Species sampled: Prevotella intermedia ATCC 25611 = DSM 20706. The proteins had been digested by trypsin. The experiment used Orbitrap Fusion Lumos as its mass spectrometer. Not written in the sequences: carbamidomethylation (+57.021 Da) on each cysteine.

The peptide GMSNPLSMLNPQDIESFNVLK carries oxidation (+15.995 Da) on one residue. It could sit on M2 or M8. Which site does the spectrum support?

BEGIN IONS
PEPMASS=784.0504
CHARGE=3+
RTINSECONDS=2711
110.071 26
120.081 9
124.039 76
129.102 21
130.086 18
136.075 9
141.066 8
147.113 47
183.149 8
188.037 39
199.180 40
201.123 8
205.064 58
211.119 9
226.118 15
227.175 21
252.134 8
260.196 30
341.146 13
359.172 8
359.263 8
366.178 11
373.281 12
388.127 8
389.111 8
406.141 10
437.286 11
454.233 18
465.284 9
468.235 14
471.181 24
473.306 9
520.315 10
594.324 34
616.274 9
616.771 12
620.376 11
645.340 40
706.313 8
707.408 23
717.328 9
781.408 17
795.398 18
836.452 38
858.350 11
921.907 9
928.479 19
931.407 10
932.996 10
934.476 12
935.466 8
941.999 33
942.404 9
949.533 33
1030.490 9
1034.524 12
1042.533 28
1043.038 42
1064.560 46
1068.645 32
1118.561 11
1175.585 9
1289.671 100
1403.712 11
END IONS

With the modification at M2, the peptide reads GM[Oxidation]SNPLSMLNPQDIESFNVLK. With the modification on M2 there is a fit to b2 at 205.064, b4 at 406.141 and b6 at 616.274; with it on M8 there is not.

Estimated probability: 99%
Fragment annotation:
120.08	F immonium
129.10	y1-H2O
130.09	y1-NH3
141.07	b2-CH4SO
147.11	y1
201.12	internal LS
205.06	b2
226.12	internal PQ
260.20	y2
341.15	internal PQD
359.17	internal MLN
359.26	y3
388.13	b4-H2O
389.11	b4-NH3
406.14	b4
473.31	y4
616.27	b6
620.38	y5
645.34	y11++
707.41	y6
836.45	y7
949.53	y8
1064.56	y9
1175.59	y10-NH3
1289.67	y11
1403.71	y12